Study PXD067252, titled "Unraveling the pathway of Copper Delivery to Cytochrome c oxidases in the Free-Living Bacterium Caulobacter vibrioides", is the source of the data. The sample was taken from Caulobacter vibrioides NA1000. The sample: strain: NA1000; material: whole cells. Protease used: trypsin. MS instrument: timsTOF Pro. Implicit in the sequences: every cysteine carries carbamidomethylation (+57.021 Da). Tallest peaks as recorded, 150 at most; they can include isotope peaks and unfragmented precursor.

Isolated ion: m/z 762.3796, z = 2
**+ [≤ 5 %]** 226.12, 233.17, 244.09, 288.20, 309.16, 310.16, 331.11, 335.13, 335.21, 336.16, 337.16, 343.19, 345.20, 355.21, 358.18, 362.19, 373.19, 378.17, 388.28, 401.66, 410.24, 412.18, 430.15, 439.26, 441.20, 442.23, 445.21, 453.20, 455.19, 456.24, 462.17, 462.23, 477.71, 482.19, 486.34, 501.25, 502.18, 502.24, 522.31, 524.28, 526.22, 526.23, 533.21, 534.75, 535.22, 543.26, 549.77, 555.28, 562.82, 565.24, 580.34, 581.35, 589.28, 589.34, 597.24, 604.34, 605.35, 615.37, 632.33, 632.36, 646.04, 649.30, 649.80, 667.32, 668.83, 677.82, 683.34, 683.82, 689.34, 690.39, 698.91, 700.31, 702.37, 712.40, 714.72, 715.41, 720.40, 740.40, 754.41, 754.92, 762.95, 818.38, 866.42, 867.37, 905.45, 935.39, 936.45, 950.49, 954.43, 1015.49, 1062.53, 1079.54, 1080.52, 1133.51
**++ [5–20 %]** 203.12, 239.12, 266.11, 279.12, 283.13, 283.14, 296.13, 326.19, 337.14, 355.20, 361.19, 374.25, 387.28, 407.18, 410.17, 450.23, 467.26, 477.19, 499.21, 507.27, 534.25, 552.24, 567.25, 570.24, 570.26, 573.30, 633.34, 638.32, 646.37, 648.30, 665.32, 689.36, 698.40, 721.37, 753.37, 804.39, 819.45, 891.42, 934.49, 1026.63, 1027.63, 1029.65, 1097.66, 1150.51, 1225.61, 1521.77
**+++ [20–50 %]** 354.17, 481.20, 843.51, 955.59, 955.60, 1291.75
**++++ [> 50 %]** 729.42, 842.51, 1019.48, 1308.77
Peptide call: LLFMQSN[Deamidated]GGLTDAR
Reliability: almost certain
Explained intensity: 14% | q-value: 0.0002 | Residues the ladder does not order: L1-F3, G9-L10, D12-R14
Fragment matches: 1019.48 is y10+; 891.42 is y9+; 804.39 is y8+; 374.25 is b3+; 689.36 is y7+; 1150.51 is y11+; 753.37 is precursor-H2O++; 567.25 is y11-NH3++; 361.19 is y3+; 633.34 is b5+; 1062.53 is b10+; 605.35 is a5+; 632.33 is y6+; 462.23 is y4+; 702.37 is b6-H2O+; 445.21 is y4-NH3+; 818.38 is b7-NH3+; 1133.51 is y11-NH3+